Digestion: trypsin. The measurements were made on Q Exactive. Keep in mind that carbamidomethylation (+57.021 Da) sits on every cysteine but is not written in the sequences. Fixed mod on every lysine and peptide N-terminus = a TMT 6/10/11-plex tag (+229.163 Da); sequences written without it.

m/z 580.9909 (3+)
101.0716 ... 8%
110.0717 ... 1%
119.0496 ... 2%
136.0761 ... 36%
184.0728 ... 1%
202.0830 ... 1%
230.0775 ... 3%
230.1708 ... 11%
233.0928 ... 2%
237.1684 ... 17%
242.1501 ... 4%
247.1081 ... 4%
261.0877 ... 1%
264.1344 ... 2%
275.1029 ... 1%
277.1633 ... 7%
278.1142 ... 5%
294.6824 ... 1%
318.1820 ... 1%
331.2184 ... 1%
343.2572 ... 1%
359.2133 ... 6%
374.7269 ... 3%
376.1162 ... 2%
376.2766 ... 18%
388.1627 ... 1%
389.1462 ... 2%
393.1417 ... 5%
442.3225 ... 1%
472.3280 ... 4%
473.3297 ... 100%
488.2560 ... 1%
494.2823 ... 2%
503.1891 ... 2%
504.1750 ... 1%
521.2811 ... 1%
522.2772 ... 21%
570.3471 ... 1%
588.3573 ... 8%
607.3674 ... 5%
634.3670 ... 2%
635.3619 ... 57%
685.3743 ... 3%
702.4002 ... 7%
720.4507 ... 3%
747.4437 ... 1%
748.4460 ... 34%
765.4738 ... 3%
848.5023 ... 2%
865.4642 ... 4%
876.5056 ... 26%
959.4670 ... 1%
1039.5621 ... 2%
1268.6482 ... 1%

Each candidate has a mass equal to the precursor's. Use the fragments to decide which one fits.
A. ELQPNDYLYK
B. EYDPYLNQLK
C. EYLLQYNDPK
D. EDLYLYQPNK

Result: C, EYLLQYNDPK. The b and y ions that match come to 2 for A, 3 for B, 14 for C and 3 for D.

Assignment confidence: very high
Annotated peaks:
376.2766,y1
473.3297,y2
237.1684,y2(2+)
588.3573,y3
294.6824,y3(2+)
702.4002,y4
865.4642,y5
359.2133,b1
522.2772,b2
635.3619,b3
748.4460,b4
876.5056,b5
1039.5621,b6
1268.6482,b8
570.3471,y3-H2O
685.3743,y4-NH3
488.2560,y6-H2O(2+)
331.2184,a1
494.2823,a2
607.3674,a3
720.4507,a4
202.0830,ND-CO internal
230.0775,ND internal
242.1501,LQ internal
278.1142,YN internal
393.1417,YND internal
101.0716,imm. Q
136.0761,imm. Y
230.1708,intact tag